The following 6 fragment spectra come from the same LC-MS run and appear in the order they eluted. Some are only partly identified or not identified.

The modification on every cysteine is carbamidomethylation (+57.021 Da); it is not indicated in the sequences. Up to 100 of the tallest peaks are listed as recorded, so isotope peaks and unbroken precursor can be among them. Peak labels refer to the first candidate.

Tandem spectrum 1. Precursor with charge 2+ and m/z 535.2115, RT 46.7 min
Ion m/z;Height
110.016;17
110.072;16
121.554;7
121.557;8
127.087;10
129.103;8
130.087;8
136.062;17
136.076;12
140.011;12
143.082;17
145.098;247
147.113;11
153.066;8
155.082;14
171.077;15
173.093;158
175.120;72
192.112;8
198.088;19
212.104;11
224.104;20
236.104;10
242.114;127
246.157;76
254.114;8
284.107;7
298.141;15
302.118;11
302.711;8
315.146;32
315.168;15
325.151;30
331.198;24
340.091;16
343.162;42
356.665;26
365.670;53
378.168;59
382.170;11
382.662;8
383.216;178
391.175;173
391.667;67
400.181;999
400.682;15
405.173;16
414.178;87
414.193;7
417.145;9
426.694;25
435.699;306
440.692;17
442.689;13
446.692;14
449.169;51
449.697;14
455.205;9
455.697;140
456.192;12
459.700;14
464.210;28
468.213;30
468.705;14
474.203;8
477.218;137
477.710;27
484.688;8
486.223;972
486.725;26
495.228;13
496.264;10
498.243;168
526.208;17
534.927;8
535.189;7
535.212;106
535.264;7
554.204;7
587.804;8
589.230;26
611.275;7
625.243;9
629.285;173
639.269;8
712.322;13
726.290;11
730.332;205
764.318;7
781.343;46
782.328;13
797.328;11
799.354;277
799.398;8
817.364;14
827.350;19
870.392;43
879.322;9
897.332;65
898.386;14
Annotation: y7-H3PO4 2+ (400.18), prec-H3PO4 2+ (486.22), y8-H3PO4 2+ (435.70), y7-H3PO4 (799.35), a2 (145.10), y6 (730.33), y3 (383.22), y5 (629.29), y4 (498.24), b2 (173.09), b3-H3PO4 (242.11), prec 2+ (535.21), y2 (246.16), y1 (175.12), y7 (897.33), y6 2+ (365.67), y7 2+ (449.17), y8-H3PO4 (870.39), b4-H3PO4 (343.16), y5 2+ (315.15), prec-H3PO4 2+ 13C (486.73), b6-H3PO4 (589.23), y6-H2O 2+ (356.67), prec-H2O 2+ (526.21), b3 (340.09), immonium H (110.07), y7-H3PO4 2+ 13C (400.68), b2-H2O (155.08), y6-H2O (712.32), b8-H3PO4 (797.33), b7-H3PO4 (726.29), y7-H2O (879.32), b5-H3PO4 (474.20), y8 2+ (484.69), y5-H2O (611.28)
Call: TAS(ph)TMDHAR 99%
Intensity explained: 76%; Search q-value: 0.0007

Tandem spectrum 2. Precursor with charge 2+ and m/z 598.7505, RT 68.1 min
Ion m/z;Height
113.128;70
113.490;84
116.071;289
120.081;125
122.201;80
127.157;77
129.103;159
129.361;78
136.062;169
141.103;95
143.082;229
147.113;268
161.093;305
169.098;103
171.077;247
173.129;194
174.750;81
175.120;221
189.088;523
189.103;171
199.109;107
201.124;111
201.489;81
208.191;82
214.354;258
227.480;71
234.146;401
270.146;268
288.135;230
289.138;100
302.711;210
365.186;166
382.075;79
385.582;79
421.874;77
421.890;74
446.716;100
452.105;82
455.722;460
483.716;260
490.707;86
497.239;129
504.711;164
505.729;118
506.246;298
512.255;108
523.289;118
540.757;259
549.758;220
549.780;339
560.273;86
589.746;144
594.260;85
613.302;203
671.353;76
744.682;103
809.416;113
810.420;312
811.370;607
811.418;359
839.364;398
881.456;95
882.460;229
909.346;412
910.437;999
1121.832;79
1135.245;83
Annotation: y8-H3PO4 (910.44), y7-H3PO4 (811.37), b2 (189.09), y8-H3PO4 2+ (455.72), y7 (909.35), y2 (234.15), a2 (161.09), y9-H3PO4 2+ (506.25), y1 (147.11), b3-H2O (270.15), b2-H2O (171.08), prec-H3PO4 2+ (549.76), y5 (613.30), TV-CO internal (173.13), y3 (365.19), y8 2+ (504.71), y1-H2O (129.10), prec-H2O 2+ (589.75), immonium F (120.08), TV internal (201.12), y4 (512.26)
Call: STVS(ph)ETFMSK 98%
Intensity explained: 49%; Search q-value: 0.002

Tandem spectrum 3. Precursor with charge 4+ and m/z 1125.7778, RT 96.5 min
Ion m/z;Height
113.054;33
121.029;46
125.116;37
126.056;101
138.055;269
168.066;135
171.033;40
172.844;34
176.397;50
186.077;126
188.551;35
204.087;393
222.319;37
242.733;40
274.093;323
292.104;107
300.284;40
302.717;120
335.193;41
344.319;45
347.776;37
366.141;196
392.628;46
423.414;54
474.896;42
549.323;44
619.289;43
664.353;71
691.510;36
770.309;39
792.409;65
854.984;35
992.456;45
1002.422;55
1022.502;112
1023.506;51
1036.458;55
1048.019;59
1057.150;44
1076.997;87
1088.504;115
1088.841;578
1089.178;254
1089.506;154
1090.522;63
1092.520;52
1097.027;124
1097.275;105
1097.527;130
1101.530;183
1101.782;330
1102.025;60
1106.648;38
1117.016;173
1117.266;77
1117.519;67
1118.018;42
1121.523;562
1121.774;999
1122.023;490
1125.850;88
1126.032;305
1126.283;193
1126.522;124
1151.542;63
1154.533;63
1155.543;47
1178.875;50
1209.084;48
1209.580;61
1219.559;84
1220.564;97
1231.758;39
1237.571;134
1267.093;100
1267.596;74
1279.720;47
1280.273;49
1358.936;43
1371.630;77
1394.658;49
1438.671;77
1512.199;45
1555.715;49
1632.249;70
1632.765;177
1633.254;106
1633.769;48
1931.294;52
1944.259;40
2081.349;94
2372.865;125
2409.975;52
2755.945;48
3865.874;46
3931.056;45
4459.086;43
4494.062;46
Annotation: prec-NH3 4+ 13C (1121.77), prec-NH3 4+ (1121.52), prec-NH3 4+ 13C2 (1122.02), y30 2+ 13C (1632.77), b10 (1237.57), y30 3+ (1088.50), y9 (1022.50), y30 2+ 13C2 (1633.25), b10-H2O 13C (1220.56), b10-H2O (1219.56), y12 (1371.63), y6 (664.35), y30 2+ (1632.25), y7 (792.41), y10 (1151.54), a10 (1209.58), y9 13C (1023.51), y25 2+ (1394.66), y22 2+ (1209.08), y30 2+ 13C3 (1633.77), y5 (549.32), b10 2+ (619.29), y3 (335.19)
Call: EQS(ph)LKETLVEPGSFSQQN(deam)GEHPKPALDTGYETEQDTITSK 60%; or EQS(ph)LKETLVEPGSFSQQNGEHPKPALDTGYETEQDTITSK selected as M+1 10%; or EQSLKET(ph)LVEPGSFSQQNGEHPKPALDTGYETEQDTITSK selected as M+1 10%

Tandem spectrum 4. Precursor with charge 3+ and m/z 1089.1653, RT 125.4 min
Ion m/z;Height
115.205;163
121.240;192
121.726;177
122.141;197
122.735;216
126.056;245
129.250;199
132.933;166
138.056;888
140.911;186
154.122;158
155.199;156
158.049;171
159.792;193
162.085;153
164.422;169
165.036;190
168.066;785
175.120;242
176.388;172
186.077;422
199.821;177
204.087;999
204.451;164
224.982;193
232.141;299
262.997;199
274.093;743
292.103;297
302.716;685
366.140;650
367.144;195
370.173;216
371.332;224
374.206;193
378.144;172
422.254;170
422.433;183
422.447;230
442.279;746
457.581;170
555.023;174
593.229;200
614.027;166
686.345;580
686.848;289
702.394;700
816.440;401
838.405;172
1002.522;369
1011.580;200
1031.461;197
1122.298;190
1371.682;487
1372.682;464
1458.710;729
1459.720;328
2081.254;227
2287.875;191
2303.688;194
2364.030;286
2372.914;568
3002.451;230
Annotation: y4 (442.28), y13 (1458.71), y6 (702.39), y12 2+ (686.35), y12 (1371.68), y12 13C (1372.68), y7 (816.44), y8 (1002.52), y13 13C (1459.72), y2 (232.14), y12 2+ 13C (686.85), y1 (175.12), PSGQ internal (370.17), b9-H2O (1031.46), YPL internal (374.21), b8-H3PO4 (838.41)
Call: T(ph)PSQQSNILDNGQEDVSPSGQWNPYPLGR selected as M+1 35%; or TPSQQS(ph)NILDNGQEDVSPSGQWNPYPLGR selected as M+1 25%; or TPS(ph)QQSNILDNGQEDVSPSGQWNPYPLGR selected as M+1 25%

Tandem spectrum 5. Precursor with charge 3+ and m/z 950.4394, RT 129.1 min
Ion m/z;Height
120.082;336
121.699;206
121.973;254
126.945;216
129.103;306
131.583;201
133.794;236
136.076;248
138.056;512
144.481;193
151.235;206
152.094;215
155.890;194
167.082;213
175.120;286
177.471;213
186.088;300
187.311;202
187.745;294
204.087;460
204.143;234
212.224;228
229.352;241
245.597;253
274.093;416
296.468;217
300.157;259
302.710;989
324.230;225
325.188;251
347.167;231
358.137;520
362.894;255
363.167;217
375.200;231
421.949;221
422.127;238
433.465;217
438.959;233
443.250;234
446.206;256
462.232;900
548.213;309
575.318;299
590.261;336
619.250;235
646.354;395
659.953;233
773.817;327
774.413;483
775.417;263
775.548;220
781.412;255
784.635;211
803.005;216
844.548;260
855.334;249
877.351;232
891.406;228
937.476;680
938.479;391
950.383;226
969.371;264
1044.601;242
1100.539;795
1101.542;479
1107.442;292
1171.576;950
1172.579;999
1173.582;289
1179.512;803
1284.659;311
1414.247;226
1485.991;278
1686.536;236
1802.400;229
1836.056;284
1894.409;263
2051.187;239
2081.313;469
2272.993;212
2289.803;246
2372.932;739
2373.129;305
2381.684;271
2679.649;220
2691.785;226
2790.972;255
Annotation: y10 13C (1172.58), y10 (1171.58), y4 (462.23), y9 (1100.54), y8 (937.48), NQD internal (358.14), y7 (774.41), y9 13C (1101.54), y6 (646.35), y8 13C (938.48), y11 (1284.66), b5 (548.21), y5 (575.32), b11 (1107.44), y10 13C2 (1173.58), y1 (175.12), y7 13C (775.42), DIA internal (300.16), immonium Y (136.08), b6 (619.25), y3 (375.20), YQA internal (363.17), b2-H3PO4 (167.08), b21 (2272.99)
Call: S(ph)PSPVANTDASVNQDIAYYQALSAER selected as M+2 75%; or SPS(ph)PVANTDASVNQDIAYYQALSAER selected as M+2 20%

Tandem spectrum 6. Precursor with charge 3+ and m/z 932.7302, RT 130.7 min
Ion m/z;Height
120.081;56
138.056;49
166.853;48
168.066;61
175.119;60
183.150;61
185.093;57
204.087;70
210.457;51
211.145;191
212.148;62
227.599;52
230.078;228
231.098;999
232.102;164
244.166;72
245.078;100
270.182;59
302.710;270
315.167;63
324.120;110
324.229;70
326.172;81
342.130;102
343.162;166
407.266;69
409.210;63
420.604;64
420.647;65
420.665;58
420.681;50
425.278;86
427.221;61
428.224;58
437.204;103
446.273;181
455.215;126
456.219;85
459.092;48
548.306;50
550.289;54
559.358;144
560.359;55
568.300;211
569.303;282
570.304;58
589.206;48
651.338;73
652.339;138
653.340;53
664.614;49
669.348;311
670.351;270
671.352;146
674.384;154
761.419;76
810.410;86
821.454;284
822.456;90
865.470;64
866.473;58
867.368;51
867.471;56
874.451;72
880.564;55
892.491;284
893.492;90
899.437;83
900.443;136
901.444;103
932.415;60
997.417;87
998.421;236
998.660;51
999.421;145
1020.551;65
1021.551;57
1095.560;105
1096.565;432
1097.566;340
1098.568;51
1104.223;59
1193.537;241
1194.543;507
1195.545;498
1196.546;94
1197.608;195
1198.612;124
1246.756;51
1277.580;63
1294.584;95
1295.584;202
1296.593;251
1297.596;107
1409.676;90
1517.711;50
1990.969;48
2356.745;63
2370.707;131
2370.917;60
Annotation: y7 (821.45), y8 (892.49), b2 (230.08), y4 (446.27), b3 (343.16), y6 (674.38), y5 (559.36), y8 13C (893.49), y7 13C (822.46), y9 (1020.55), a3 (315.17), y1 (175.12), y9 13C (1021.55), immonium F (120.08), y5 13C (560.36)
Call: DNIVS(ph)YNDEGGGEEDTQAFDIGTLR selected as M+1 50%; or DNIVSYNDEGGGEEDT(ph)QAFDIGTLR selected as M+1 20%; or DNIVSY(ph)NDEGGGEEDTQAFDIGTLR selected as M+1 15%

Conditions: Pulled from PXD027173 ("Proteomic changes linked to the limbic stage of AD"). This one is from Homo sapiens. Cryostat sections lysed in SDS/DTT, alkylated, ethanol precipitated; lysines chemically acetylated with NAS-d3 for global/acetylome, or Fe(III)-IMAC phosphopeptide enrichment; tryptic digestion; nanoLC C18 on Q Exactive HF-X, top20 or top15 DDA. Sample details: material: brain tissue, perirhinal cortex; clinical group: Alzheimer's disease (Braak stage III-IV); extract: Fe(III)-IMAC phosphopeptide enrichment. Protein digestion was performed with trypsin. Method used for fragmentation: HCD.